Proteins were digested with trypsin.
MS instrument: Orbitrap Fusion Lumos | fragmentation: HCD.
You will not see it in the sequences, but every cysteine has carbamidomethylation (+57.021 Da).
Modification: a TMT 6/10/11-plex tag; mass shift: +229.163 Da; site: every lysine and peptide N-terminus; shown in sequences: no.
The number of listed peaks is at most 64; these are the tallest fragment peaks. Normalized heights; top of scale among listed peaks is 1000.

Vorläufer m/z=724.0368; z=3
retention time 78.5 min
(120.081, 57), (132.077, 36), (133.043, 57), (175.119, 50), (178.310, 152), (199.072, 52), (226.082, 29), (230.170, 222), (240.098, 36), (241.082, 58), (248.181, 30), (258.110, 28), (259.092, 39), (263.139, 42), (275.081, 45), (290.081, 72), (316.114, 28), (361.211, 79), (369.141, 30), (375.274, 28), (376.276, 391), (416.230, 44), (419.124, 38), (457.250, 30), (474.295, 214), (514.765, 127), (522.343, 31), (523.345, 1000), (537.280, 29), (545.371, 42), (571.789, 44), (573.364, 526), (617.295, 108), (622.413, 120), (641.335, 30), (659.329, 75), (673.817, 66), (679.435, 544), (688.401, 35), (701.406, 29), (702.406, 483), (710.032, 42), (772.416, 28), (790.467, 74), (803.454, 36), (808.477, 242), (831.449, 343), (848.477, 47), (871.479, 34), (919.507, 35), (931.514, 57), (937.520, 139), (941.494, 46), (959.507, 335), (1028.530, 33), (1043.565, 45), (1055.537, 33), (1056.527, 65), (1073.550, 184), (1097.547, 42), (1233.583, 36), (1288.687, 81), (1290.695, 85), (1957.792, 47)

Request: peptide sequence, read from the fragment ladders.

Neutral precursor mass: 2169.089 Da, from m/z 724.0368 at charge 3+.

y-ion ladder, read starting at the C-terminus, from H2O plus a proton (19.018):
y1 376.276: +357.258 = K(+229.16)
y2 523.345: +147.069 = F
y3 622.413: +99.068 = V
y4 679.435: +57.022 = G
y5 808.477: +129.042 = E
y6 937.520: +129.043 = E
y7 1097.547: +160.027 = C(+57.02)
Taking the last y ion from MH+ leaves 1072.55 = an unassigned stretch

b series, read from the N-terminus, beginning at a proton (1.007):
b1 361.211: +360.204 = M with the terminal +229.16
b2 474.295: +113.084 = L/I
b3 573.364: +99.069 = V
b4 702.406: +129.042 = E
b5 831.449: +129.043 = E
b6 959.507: +128.058 = Q
b7 1073.550: +114.043 = N
b8 1233.583: +160.033 = C(+57.02)

The matching sequence is MLVEEQNCEEGVFK, which has a calculated mass of 2169.085 Da. The steps do not tell L from I, so the letters chosen there are not shown by the ladders.

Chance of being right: 0.99
Labelled peaks: 120.081 -> Imm-F, 133.043 -> Imm-C(cam), 230.170 -> intact tag, 240.098 -> internal-EQ-18, 241.082 -> internal-EE-18, 258.110 -> internal-EQ, 259.092 -> internal-EE, 275.081 -> internal-NC, 290.081 -> internal-CE, 316.114 -> internal-EEG, 361.211 -> b1, 376.276 -> y1, 419.124 -> internal-CEE, 474.295 -> b2, 523.345 -> y2, 545.371 -> a3, 573.364 -> b3, 622.413 -> y3, 679.435 -> y4, 702.406 -> b4, 790.467 -> y5-18, 803.454 -> a5, 808.477 -> y5, 831.449 -> b5, 919.507 -> y6-18, 931.514 -> a6, 937.520 -> y6, 941.494 -> b6-18, 959.507 -> b6, 1055.537 -> b7-18, 1056.527 -> b7-17, 1073.550 -> b7, 1097.547 -> y7, 1233.583 -> b8